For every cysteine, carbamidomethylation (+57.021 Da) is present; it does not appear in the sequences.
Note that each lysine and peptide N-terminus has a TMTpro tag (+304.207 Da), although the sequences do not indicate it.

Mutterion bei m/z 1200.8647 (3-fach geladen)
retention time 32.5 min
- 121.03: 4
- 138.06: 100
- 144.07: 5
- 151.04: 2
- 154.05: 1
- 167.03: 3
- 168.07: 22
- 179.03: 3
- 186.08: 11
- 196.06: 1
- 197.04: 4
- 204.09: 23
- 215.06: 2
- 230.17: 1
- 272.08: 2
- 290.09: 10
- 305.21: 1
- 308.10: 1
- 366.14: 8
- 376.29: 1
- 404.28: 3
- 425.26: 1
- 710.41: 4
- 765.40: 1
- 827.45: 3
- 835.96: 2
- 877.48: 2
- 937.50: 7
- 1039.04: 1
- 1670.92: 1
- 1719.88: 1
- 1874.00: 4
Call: VVN[Glycan:HexNAc4Hex5NeuGc1]STTGPGEHLR (very likely)
Modified residues: an N-glycan of composition HexNAc4Hex5NeuGc1 on N3 | Calculated monoisotopic mass: 3599.5792 Da | Share of listed intensity explained: 86% | Observed mass: 3599.572 Da | Residues whose order the peaks leave open: V2-T6, G7-E10, H11-R13
Matched peaks:
* 138.06 = HexNAc fragment
* 144.07 = HexNAc fragment
* 168.07 = HexNAc-2H2O
* 186.08 = HexNAc-H2O
* 204.09 = HexNAc
* 290.09 = NeuGc-H2O
* 305.21 = whole tag
* 308.10 = NeuGc
* 366.14 = HexHexNAc
* 376.29 = a1
* 404.28 = b1
* 425.26 = y3
* 765.40 = y7
* 835.96 = Y0^2+
* 937.50 = Y1^2+
* 1039.04 = Y2^2+
* 1670.92 = Y0
* 1874.00 = Y1

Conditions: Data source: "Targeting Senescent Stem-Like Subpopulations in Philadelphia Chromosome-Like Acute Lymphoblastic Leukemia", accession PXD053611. The sample was taken from Mus musculus. Sample details: run type: fraction series; material: leukemia cells from xenograft; health: CRLF2-rearranged Ph-like B-cell acute lymphoblastic leukemia; treatment: ruxolitinib in vivo; extract: TiO2 phosphopeptide enrichment; mixed channels: ruxolitinib 0, 3, 7, 28, 56 days in two xenograft models; fraction: 18. Digestion was done with trypsin. Fragmentation by HCD; spectra measured on Q Exactive HF.